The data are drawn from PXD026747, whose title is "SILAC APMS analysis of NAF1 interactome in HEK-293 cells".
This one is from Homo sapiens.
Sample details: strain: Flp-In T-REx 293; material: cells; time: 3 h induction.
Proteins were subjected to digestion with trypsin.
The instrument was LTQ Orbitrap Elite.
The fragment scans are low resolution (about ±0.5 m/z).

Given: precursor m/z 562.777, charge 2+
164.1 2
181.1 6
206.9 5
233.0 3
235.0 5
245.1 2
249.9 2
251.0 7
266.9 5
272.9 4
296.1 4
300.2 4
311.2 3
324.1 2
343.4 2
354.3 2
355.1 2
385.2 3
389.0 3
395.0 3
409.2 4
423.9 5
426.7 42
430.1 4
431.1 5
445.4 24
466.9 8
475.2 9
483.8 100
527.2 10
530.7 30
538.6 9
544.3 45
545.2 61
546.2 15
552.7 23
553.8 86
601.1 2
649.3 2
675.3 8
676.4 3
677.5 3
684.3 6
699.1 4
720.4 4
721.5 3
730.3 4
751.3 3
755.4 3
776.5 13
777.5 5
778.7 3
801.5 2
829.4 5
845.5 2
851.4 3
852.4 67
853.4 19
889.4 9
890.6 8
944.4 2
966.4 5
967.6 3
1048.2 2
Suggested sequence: SANPAM(ox)QLDR(+6)
Confidence in the match: 99%
Other candidates: n/a
Chemical formula: C38[13C]6H75N15O17S | Monoisotopic mass: 1123.5387 Da | Share of listed intensity explained: 49% | Bonds covered: 7 of 9 | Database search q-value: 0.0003 | Species: Homo sapiens | Stretches of unproven order: S1-A2, M6-Q7
Assignments: {"y8++": 483.8, "precursor-H2O++": 553.8, "y7+": 852.4, "y7++": 426.7, "y7+ isotope": 853.4, "y8-H2O++ or y8-NH3++": 475.2, "y5+": 684.3, "y1+": 181.1, "b8+": 829.4, "y8+": 966.4, "y2+": 296.1, "y3+": 409.2, "y6+": 755.4, "y8+ isotope": 967.6, "y1-NH3+": 164.1, "a3+": 245.1, "b9+": 944.4}